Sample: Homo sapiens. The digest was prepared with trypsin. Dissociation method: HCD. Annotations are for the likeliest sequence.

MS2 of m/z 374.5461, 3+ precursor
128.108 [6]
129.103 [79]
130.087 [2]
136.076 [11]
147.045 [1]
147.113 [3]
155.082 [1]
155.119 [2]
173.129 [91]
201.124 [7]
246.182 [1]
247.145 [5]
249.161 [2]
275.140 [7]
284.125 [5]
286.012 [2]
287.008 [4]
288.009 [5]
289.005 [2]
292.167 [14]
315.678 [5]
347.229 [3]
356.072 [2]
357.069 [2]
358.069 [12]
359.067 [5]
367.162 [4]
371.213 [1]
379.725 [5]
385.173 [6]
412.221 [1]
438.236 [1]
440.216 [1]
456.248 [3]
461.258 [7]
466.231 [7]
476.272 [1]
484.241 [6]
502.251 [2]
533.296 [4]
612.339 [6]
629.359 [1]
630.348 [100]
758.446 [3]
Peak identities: y(1)-H2O at 129.103, y(1)-NH3 at 130.087, immonium Y at 136.076, y(1) at 147.113, int PG at 155.082, a(2) at 173.129, b(2) at 201.124, y(2) at 246.182, int PGQ[Deamidated] at 284.125, int YK at 292.167, y(6) 2+ at 315.678, y(3) at 347.229, y(7)-NH3 2+ at 371.213, y(7) 2+ at 379.725, int PGQ[Deamidated]T at 385.173, int KPGQ[Deamidated] at 412.221, y(8) 2+ at 461.258, y(4) at 476.272, int PGQ[Deamidated]TV at 484.241, y(5) at 533.296, y(6)-H2O at 612.339, y(6) at 630.348, y(7) at 758.446
Candidates, best first:
  SIYKPGQ[Deamidated]TVK (confidence 99%)
Mods: deamidation on Q7 | Precursor mass error: +3.2 ppm | From protein: Alpha-2-macroglobulin (A2M, P01023) | Position in protein: 136-145 | Residues whose order the peaks leave open: S1-I2